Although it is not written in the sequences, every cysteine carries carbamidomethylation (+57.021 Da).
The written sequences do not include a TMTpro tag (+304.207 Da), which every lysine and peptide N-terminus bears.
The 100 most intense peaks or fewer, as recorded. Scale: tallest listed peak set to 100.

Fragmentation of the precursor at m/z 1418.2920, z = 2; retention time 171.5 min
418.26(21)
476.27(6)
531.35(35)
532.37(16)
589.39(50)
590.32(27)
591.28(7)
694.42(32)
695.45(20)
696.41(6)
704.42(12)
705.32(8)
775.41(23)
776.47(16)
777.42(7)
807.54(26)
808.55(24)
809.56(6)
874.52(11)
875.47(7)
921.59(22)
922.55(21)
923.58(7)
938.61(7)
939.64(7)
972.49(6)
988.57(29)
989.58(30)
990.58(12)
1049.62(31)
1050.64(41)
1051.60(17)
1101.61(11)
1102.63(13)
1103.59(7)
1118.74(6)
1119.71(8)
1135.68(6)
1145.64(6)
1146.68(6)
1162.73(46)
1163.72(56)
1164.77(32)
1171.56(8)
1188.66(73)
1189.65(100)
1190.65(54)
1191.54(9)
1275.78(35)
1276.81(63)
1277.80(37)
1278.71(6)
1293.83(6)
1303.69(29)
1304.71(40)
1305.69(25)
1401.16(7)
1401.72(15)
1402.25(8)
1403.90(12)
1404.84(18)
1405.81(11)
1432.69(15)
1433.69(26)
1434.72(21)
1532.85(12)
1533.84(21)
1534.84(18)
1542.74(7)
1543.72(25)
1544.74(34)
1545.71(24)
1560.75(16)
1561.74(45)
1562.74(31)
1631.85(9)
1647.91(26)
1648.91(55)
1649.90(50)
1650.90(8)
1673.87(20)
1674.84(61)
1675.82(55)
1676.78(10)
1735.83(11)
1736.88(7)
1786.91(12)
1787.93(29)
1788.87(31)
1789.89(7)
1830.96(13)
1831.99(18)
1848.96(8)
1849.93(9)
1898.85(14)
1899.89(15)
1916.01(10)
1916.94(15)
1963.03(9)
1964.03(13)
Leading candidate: IIYLNQLLQEDSLNVADLTSLR [0.99]
Modified residues: only the fixed ones
Taxon: Homo sapiens
Interpreted peaks: 476.27 [y4] | 589.39 [y5] | 704.42 [y6] | 775.41 [y7] | 874.52 [y8] | 988.57 [y9] | 1101.61 [y10] | 1188.66 [y11] | 1303.69 [y12] | 1432.69 [y13] | 1560.75 [y14] | 1673.87 [y15] | 1786.91 [y16] | 418.26 [b1] | 531.35 [b2] | 694.42 [b3] | 807.54 [b4] | 921.59 [b5] | 1049.62 [b6] | 1162.73 [b7] | 1275.78 [b8] | 1403.90 [b9] | 1532.85 [b10] | 1647.91 [b11] | 1171.56 [y11-NH3] | 1542.74 [y14-H2O] | 1543.72 [y14-NH3] | 1145.64 [b7-NH3] | 1830.96 [b13-NH3] | 532.37 [b2 isotope] | 875.47 [y8 isotope] | 1831.99 [b13-NH3 isotope]

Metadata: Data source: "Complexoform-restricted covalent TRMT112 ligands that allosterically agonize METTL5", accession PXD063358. The specimen is from Homo sapiens. Conditions of this sample: strain: Ramos; material: cells; extract: streptavidin enrichment of probe-labelled proteins (protein-directed ABPP); method: TMT multiplex, MS3, Orbitrap; multiplexed conditions: DMSO or competitors FWG-1A, FWG-1B, FWG-2A, FWG-2B (50 µM, 3 h) followed by alkyne probes FWG-3A, FWG-3B, FWG-4A, FWG-4B (10 µM, 1 h); fraction: 09. The digesting enzyme was trypsin. Spectra were acquired by CID fragmentation. Fragment tolerance: 0.5 m/z.